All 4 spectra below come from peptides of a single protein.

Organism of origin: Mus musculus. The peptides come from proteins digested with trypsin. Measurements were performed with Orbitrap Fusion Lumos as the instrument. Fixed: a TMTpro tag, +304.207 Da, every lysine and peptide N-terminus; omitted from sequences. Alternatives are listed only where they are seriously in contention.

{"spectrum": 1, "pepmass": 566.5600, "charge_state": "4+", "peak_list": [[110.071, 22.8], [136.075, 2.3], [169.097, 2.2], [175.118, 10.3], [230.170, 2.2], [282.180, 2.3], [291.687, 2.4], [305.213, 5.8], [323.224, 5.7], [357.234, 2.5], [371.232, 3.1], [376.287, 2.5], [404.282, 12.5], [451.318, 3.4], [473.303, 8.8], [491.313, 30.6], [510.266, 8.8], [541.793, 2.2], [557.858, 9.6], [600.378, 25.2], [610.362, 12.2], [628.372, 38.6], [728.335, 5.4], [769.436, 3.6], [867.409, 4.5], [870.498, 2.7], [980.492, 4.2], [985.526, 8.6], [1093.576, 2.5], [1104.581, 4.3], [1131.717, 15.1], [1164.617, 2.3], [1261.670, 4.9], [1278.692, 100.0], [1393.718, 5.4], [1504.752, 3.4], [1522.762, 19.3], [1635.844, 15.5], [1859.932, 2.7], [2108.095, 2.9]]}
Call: VSHIEDPALIRW(diox)TYAR
Conf.: 90%
What each peak is: y1 (175.118) | y4 (510.266) | y5 (728.335) | y10 (1278.692) | y11 (1393.718) | y12 (1522.762) | y13 (1635.844) | y15 (1859.932) | b1 (404.282) | b2 (491.313) | b3 (628.372) | b4++ (371.232) | b5 (870.498) | b6 (985.526) | b7++ (541.793) | y6-NH3 (867.409) | y7-NH3 (980.492) | y8-NH3 (1093.576) | y9-NH3 (1164.617) | y10-NH3 (1261.670) | y12-H2O (1504.752) | b2-H2O (473.303) | b3-H2O (610.362) | a1 (376.287) | a3 (600.378) | int. PA (169.097) | int. PAL (282.180) | int. PALIRW(diox) (769.436) | imm. H (110.071) | imm. Y (136.075) | tag ion (305.213)

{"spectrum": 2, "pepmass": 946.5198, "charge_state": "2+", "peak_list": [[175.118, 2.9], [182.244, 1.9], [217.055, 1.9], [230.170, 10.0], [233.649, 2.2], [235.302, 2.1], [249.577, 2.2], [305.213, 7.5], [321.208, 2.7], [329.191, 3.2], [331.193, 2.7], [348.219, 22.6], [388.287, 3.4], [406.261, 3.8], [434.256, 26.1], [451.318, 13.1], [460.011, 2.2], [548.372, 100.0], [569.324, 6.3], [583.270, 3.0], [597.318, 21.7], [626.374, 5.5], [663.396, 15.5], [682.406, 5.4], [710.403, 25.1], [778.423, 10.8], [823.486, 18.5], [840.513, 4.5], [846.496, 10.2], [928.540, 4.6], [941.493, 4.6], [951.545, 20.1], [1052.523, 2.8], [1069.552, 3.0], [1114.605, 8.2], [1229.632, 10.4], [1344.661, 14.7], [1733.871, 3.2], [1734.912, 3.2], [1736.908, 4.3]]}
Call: EYLLQYN(deam)DPK
Conf.: 99%
What each peak is: y1 (451.318) | y2 (548.372) | y3 (663.396) | y4 (778.423) | y5 (941.493) | y6 (1069.552) | b1 (434.256) | b2 (597.318) | b3 (710.403) | b4 (823.486) | b5 (951.545) | b6 (1114.605) | b7 (1229.632) | b8 (1344.661) | y6-NH3 (1052.523) | a1 (406.261) | a2 (569.324) | a3 (682.406) | tag ion (305.213)

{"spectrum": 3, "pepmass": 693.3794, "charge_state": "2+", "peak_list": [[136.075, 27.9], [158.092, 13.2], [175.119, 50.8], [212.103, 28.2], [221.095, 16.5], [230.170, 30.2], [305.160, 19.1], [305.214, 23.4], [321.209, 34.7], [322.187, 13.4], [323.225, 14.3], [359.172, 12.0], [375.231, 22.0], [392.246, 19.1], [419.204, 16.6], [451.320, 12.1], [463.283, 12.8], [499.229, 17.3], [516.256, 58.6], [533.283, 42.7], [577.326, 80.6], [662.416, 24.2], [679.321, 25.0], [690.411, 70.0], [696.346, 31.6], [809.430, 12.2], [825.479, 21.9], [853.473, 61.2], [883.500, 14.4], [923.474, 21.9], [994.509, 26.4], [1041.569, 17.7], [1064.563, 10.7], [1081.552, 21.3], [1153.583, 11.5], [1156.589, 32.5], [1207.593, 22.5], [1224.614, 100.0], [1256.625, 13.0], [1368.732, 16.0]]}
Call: SANIYPNFR
Conf.: 99%
What each peak is: y1 (175.119) | y2 (322.187) | y4 (533.283) | y5 (696.346) | y6 (809.430) | y7 (923.474) | y8 (994.509) | b1 (392.246) | b2 (463.283) | b3 (577.326) | b4 (690.411) | b5 (853.473) | b7 (1064.563) | y1-NH3 (158.092) | y2-NH3 (305.160) | y3-NH3 (419.204) | y4-NH3 (516.256) | y5-NH3 (679.321) | a4 (662.416) | a5 (825.479) | int. PN (212.103) | int. PNF (359.172) | imm. Y (136.075) | tag ion (305.214)

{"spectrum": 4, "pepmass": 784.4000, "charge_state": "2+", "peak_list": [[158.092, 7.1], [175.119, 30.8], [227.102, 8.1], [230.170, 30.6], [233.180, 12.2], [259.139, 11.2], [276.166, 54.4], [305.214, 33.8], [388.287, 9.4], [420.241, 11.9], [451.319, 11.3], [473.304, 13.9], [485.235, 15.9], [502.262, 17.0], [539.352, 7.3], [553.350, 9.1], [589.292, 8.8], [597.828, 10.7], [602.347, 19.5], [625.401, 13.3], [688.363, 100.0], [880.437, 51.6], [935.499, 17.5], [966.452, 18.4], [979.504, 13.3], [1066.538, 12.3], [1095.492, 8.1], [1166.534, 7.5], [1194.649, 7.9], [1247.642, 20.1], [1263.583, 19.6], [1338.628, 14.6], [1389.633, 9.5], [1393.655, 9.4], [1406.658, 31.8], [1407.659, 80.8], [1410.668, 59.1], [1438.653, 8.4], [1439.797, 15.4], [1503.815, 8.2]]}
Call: PAEYDVSPETR
Conf.: 99%
What each peak is: y1 (175.119) | y2 (276.166) | y4 (502.262) | y5 (589.292) | y6 (688.363) | y8 (966.452) | y9 (1095.492) | y10 (1166.534) | b2 (473.304) | b3 (602.347) | b5 (880.437) | b6 (979.504) | b7 (1066.538) | y1-NH3 (158.092) | y2-NH3 (259.139) | y4-NH3 (485.235) | int. PE (227.102) | tag ion (305.214)

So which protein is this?
NADH dehydrogenase [ubiquinone] 1 beta subcomplex subunit 4 (Ndufb4, Q9CQC7).

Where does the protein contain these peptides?
PAEYDVSPETR (20-30), EYLLQYNDPK (46-55), VSHIEDPALIRWTYAR (57-72), SANIYPNFR (73-81).

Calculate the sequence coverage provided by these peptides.
Residue count: 46 covered of 129 total (36%).